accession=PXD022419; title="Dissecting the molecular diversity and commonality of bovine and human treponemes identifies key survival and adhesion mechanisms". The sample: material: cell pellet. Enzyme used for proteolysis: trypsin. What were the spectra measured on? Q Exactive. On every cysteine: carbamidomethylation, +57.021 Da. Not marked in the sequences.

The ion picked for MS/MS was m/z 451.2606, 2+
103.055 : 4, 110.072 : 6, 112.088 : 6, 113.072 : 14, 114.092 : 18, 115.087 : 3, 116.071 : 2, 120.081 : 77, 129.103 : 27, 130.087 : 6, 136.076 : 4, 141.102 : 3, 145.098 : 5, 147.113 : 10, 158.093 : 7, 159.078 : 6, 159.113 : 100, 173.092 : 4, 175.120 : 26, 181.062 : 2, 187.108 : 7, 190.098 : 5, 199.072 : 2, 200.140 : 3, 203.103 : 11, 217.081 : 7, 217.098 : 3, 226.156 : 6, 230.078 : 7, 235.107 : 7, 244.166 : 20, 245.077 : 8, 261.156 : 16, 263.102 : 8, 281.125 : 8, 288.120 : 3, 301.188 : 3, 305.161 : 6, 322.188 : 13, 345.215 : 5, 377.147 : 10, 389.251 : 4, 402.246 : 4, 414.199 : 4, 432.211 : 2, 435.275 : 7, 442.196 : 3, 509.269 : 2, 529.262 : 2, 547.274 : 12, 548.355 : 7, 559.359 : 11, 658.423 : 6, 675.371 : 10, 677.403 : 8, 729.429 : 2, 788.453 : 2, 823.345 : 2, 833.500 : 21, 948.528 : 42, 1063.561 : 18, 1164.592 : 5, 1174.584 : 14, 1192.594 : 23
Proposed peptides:
- TADVLGIGR (90%)
Precursor mass error: +4.2 ppm
Matched intensity: 8%
Bond coverage: 4 of 8
Precursor neutral mass: 900.507 Da
Annotated peaks: imm(R-NH3) at 112.088, a_2 at 145.098, y_1-NH3 at 158.093, b_2 at 173.092, y_1 at 175.120, b_3 at 288.120, y_4 at 402.246, y_7 at 729.429
Likely interfering peptide: GTEDDRELIFR (3+), giving b_2 at 159.078, y_2 at 322.188, y_3 at 435.275, y_4 at 548.355, y_5 at 677.403, y_6 at 833.500, y_7 at 948.528, y_8 at 1063.561, y_9 at 1192.594